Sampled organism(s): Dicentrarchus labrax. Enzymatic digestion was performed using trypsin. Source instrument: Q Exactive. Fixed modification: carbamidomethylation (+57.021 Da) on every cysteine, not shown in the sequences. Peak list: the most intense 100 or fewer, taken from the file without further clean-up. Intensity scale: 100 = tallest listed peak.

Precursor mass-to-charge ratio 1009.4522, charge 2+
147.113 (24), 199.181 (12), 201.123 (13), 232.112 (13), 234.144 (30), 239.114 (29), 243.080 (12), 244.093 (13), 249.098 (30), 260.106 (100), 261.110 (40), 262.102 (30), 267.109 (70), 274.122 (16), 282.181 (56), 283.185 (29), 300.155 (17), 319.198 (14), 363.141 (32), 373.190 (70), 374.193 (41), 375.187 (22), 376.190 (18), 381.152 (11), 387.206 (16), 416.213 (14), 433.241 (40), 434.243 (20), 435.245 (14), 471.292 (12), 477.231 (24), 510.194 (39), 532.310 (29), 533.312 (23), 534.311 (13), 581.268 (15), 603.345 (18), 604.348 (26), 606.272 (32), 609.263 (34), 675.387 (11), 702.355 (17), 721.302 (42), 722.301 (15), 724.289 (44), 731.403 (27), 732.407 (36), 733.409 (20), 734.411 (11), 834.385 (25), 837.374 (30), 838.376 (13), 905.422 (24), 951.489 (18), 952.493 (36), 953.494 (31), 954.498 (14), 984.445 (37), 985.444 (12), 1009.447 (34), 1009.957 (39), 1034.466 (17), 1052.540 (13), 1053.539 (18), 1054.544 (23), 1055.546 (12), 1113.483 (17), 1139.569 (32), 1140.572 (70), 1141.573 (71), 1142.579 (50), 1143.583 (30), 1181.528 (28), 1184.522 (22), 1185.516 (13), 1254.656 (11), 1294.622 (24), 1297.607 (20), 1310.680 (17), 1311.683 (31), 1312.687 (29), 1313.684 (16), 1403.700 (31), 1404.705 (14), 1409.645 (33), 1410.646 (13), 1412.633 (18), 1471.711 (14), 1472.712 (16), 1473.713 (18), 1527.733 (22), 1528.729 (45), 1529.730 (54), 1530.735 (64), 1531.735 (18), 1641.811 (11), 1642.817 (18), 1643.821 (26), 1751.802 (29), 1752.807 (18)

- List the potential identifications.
  HENEVDLFEAIDENESK
Assignment confidence: confident, 99%

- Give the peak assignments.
  147.113 y1 | 234.144 y2 | 477.231 y4 | 606.272 y5 | 721.302 y6 | 834.385 y7 | 905.422 y8 | 1034.466 y9 | 1181.528 y10 | 1294.622 y11 | 1409.645 y12 | 1751.802 y15 | 267.109 b2 | 381.152 b3 | 510.194 b4 | 609.263 b5 | 724.289 b6 | 837.374 b7 | 984.445 b8 | 1113.483 b9 | 1184.522 b10 | 1297.607 b11 | 1412.633 b12 | 249.098 b2-H2O | 363.141 b3-H2O | 239.114 a2 | 581.268 a5 | 1009.447 precursor(2+) | 300.155 AID internal | 722.301 y6 13C | 838.376 b7 13C | 985.444 b8 13C | 1009.957 precursor(2+) 13C | 1185.516 b10 13C | 1410.646 y12 13C | 1752.807 y15 13C

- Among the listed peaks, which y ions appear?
  y1, y2, y4, y5, y6, y7, y8, y9, y10, y11, y12 and y15.

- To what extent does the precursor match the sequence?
  The calculated m/z comes out at 1009.4529, for an error of -0.7 ppm.